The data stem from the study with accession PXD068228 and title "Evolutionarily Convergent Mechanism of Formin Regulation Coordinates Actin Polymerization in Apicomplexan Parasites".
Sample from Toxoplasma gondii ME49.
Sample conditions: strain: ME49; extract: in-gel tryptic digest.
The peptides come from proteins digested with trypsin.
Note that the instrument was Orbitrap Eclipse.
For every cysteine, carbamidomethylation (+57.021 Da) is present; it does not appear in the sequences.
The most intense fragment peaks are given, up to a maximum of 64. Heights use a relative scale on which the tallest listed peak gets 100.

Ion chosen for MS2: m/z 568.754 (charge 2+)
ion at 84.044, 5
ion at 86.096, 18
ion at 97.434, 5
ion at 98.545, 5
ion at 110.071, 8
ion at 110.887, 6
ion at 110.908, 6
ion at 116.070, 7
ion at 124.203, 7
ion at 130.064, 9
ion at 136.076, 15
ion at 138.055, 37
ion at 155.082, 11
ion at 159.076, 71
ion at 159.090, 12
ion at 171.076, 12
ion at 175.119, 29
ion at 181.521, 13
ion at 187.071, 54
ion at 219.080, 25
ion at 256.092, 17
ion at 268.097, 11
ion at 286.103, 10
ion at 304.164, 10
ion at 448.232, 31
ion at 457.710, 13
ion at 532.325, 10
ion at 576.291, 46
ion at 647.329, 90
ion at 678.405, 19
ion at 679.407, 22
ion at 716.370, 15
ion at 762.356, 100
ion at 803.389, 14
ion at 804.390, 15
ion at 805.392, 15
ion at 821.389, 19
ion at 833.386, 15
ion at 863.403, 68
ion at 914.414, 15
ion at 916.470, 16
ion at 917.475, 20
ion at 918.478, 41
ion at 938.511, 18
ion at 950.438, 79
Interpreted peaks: 84.044 imm. Q-NH3 | 159.076 a2 | 159.090 imm. W | 175.119 y1 | 187.071 b2 | 256.092 b3-H2O | 448.232 y3 | 576.291 y4 | 647.329 y5 | 762.356 y6 | 863.403 y7 | 950.438 y8
First choice: DASTDAQSWR (firm, 99%)
Formula: C46H69N15O19; Matched intensity: 56%; Bonds covered: 7 of 9; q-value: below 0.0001; Protein match: Uncharacterized protein (TGME49_227920, A0A125YWV1); Residues: 9-18; Precursor neutral mass: 1135.493 Da